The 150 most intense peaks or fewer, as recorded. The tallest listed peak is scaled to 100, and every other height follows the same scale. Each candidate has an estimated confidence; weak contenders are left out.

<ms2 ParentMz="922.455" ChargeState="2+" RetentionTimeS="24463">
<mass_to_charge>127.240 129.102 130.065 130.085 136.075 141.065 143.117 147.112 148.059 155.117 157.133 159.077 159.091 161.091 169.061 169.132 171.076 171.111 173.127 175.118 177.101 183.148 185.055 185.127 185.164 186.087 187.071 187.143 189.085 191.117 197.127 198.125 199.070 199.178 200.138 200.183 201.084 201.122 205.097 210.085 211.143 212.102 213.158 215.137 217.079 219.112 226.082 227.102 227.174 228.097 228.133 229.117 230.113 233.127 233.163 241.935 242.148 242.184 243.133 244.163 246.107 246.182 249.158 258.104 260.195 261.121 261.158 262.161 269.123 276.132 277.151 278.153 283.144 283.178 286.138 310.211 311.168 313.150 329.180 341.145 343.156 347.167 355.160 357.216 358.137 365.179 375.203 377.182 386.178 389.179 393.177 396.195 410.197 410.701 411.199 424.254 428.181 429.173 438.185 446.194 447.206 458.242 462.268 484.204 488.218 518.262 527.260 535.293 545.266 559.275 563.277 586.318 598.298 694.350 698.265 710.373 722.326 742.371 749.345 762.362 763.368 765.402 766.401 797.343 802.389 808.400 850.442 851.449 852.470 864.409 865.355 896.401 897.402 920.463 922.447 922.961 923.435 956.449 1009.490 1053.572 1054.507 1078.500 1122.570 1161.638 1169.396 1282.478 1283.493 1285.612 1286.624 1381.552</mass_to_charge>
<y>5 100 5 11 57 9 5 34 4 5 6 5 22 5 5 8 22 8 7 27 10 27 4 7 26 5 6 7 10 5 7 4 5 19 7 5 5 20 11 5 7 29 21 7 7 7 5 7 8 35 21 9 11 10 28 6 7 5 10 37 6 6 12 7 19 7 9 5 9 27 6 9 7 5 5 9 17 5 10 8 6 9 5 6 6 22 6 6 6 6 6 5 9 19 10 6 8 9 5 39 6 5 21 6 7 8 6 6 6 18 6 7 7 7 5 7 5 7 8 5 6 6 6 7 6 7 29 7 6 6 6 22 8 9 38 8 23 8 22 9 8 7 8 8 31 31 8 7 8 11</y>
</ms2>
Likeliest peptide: DSKDIYLLVVMEC(cam)MK (confident, 99%)
Modified residues: carbamidomethylation on C13
Monoisotopic mass: 1842.8930 Da
Explained intensity: 22%
Bonds covered: 10 of 14
Source protein: non-specific serine/threonine protein kinase (TRIADDRAFT_56817, B3RWN3)
Fragment assignments: 129.102 -> y(1)-18, 130.085 -> y(1)-17, 136.075 -> imm Y, 147.112 -> y(1), 185.055 -> b(2)-18, 278.153 -> y(2), 313.150 -> b(3)-18, 428.181 -> b(4)-18, 438.185 -> y(3), 446.194 -> b(4), 559.275 -> b(5), 698.265 -> y(5), 722.326 -> b(6), 797.343 -> y(6), 896.401 -> y(7), 897.402 -> y(7) 13C, 1009.490 -> y(8), 1122.570 -> y(9), 1285.612 -> y(10), 1286.624 -> y(10) 13C

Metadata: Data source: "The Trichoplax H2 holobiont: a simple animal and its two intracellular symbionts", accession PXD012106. The material is from Trichoplax sp. H2. Recorded for this sample: material: whole animals. The protease used was trypsin. Acquisition details: instrument Q Exactive, fragmentation HCD.